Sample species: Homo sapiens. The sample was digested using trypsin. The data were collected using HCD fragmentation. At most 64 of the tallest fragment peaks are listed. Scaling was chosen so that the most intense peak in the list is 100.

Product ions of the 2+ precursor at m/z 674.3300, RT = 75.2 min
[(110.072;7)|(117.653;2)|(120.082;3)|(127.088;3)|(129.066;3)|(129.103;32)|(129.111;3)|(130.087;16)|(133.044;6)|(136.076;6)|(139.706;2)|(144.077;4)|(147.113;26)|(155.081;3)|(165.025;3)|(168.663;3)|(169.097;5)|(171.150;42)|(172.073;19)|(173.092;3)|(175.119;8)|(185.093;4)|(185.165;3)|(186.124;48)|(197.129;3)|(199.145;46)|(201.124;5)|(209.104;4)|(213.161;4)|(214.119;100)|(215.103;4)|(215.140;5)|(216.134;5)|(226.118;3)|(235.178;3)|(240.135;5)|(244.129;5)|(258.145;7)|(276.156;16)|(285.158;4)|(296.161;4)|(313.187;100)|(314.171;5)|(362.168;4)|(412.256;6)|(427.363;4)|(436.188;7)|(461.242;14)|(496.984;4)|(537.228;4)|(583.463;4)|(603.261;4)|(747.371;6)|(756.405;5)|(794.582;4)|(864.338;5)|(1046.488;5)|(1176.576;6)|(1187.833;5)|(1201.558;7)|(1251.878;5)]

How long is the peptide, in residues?
10 residues.

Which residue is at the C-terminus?
K (lysine).

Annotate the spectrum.
y1 +K: 147.113
y2 +E: 276.156
y3 +C[+57.0215]: 436.188
y4 +T: 537.228
y6 +PL: 747.371
y9 +LC[+57.0215]R: 1176.576
b1 +[+43.0058]-Q: 172.073
b2 +L: 285.158
b9: 1201.558
y1-H2O: 129.103
y1-NH3: 130.087
y2-H2O: 258.145
y8-NH3: 1046.488
a1: 144.077
immonium C(cam): 133.044

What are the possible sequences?
[+43.0058]-QLC[+57.0215]RPLTC[+57.0215]EK
Confidence in the match: confident, 99%